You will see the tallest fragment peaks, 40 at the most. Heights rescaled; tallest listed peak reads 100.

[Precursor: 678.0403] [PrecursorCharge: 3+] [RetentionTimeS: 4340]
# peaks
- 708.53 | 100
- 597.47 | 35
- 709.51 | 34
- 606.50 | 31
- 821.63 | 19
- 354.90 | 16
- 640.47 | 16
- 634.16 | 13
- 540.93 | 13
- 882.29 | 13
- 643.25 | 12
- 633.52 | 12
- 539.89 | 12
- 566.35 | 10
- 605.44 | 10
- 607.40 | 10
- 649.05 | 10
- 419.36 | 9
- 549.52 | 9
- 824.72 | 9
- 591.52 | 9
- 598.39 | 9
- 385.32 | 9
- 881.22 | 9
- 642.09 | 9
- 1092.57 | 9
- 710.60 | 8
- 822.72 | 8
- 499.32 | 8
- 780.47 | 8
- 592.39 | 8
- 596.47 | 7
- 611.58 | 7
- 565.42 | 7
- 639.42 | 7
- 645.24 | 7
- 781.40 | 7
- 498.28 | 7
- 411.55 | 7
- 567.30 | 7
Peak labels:
385.32 y3 +LPR
498.28 y4 +I
708.53 y6 +PI
354.90 y6++
821.63 y7 +L
411.55 y7++
499.32 b9++
606.50 b11++ +TI
824.72 b15++
881.22 b16++ +L
540.93 b10-H2O++
597.47 b11-H2O++
709.51 y6 isotope
822.72 y7 isotope
Best hit: DPHASM[+15.9949]VGWTILPIILPR
Posterior probability: 0.98
Modified residues: oxidation on M6
Chemical formula: C94H150N24O24S
Error: +0.7 ppm
Matched intensity: 56%
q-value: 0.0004
Source protein: Phosphoglycerate kinase (TCDM_02085, V5BX24)
Position in protein: 87-104
Species: Trypanosoma cruzi
Precursor neutral mass: 2031.099 Da
Stretches of unproven order: D1-W9, T10-I11, P13-I14, P17-R18

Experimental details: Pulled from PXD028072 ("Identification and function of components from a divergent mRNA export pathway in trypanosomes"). Species: Trypanosoma cruzi Dm28c. Sample conditions: strain: Dm28c; genotype: wild type. The digestion used trypsin. The experiment used LTQ Orbitrap XL ETD as its mass spectrometer. Fragments were measured at unit resolution, so match them within 0.5 m/z.